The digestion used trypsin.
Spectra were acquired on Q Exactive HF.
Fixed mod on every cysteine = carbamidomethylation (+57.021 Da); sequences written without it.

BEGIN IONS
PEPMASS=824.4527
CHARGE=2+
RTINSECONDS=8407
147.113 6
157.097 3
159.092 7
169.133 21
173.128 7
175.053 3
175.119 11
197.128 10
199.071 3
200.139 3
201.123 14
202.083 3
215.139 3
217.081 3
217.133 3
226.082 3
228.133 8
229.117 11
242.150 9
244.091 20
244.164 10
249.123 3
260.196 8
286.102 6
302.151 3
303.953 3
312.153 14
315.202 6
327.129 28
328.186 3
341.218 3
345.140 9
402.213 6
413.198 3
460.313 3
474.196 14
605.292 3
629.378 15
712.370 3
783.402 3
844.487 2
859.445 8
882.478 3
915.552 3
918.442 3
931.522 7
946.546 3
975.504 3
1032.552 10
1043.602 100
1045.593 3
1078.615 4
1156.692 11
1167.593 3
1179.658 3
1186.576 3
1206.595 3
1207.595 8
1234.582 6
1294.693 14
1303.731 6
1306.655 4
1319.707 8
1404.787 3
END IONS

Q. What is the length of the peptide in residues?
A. 14 amino acid residues.

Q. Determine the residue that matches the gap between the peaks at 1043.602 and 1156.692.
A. With a residue mass of 113.084, leucine or isoleucine (L/I) matches the gap of 113.090.

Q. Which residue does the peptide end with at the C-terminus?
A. It is arginine (R).

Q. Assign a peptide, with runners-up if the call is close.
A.
#1 NETFLPFGIPLPFR, confident, 99%

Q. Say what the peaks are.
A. 175.12 = y(1), 226.08 = b(2)-H2O, 244.09 = b(2), 249.12 = internal TF, 302.15 = internal PFG, 327.13 = b(3)-H2O, 345.14 = b(3), 402.21 = y(3)-NH3, 474.20 = b(4)-H2O, 605.29 = b(5), 629.38 = y(5), 946.55 = y(8), 1043.60 = y(9), 1156.69 = y(10), 1303.73 = y(11), 1404.79 = y(12)

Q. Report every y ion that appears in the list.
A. y1, y5, y8, y9, y10, y11 and y12.